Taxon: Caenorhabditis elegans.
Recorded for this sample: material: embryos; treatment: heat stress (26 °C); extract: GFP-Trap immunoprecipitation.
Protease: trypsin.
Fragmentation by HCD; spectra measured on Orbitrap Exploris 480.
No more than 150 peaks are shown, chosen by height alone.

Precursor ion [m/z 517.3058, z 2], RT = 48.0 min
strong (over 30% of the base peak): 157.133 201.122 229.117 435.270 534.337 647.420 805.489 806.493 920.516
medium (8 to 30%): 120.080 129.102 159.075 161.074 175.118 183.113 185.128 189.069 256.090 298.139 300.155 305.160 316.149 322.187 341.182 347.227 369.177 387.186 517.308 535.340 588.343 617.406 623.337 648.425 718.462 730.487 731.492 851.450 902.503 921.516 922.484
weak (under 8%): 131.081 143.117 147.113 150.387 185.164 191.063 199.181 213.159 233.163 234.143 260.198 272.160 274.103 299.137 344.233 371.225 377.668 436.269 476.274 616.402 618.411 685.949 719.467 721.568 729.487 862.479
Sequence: LDSAIVIFR (near certain)
Mods: none
Calculated monoisotopic mass: 1032.5968 Da
Mass error: +0.3 ppm
Intensity explained: 74%
Bonds covered: 8 of 8
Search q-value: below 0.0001
Protein's organism: Caenorhabditis elegans
Order not fixed by the main ion series: none
Fragment annotation: y1 +R at 175.118, y2 +F at 322.187, y3 +I at 435.270, y4 +V at 534.337, y5 +I at 647.420, y6 +A at 718.462, y7 +S at 805.489, y8 +D at 920.516, b2 +LD at 229.117, b3 +S at 316.149, b4 +A at 387.186, y2-NH3 at 305.160, y8-H2O at 902.503, b3-H2O at 298.139, b4-H2O at 369.177, a2 at 201.122, internal-SA-CO at 131.081, internal-AI-CO at 157.133, internal-SA at 159.075, internal-AI at 185.128, internal-IV-CO at 185.164, internal-IV at 213.159, internal-DSA-H2O at 256.090, internal-SAI at 272.160, internal-DSA at 274.103, internal-SAIV at 371.225, imm(F) at 120.080, y3 iso1 at 436.269, y4 iso1 at 535.340, y5 iso1 at 648.425, y6 iso1 at 719.467, y7 iso1 at 806.493, y8 iso1 at 921.516